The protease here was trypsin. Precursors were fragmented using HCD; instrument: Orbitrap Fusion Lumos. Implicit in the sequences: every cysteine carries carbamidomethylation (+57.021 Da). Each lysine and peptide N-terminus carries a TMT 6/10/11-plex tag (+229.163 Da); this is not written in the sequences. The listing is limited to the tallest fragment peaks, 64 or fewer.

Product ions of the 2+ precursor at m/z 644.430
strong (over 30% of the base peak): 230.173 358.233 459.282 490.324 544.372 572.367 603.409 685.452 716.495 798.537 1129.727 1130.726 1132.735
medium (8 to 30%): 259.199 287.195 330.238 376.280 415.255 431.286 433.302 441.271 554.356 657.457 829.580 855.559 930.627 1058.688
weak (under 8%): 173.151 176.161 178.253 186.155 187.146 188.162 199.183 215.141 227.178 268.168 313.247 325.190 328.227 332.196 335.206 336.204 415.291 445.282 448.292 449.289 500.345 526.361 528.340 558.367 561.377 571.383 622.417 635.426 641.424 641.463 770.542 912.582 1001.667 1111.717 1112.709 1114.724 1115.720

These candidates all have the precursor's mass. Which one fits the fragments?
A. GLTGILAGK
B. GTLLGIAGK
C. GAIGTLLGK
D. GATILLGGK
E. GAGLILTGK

Answer: D
Compare the matched b and y ions: 6 for A, 6 for B, 10 for C, 17 for D and 11 for E.

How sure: confident, 99%
Fragment matches: [(187.15, "int(TI-28)"), (199.18, "int(IL-28)"), (215.14, "int(TI)"), (227.18, "int(IL)"), (230.17, "whole tag"), (259.20, "a1"), (287.20, "b1"), (328.23, "int(TIL)"), (330.24, "a2"), (358.23, "b2"), (376.28, "y1"), (415.29, "y6^2"), (431.29, "a3"), (433.30, "y2"), (441.27, "b3-18"), (459.28, "b3"), (490.32, "y3"), (544.37, "a4"), (554.36, "b4-18"), (572.37, "b4"), (603.41, "y4"), (635.43, "prec-18^2"), (657.46, "a5"), (685.45, "b5"), (716.50, "y5"), (770.54, "a6"), (798.54, "b6"), (829.58, "y6"), (855.56, "b7"), (912.58, "b8"), (930.63, "y7"), (1001.67, "y8")]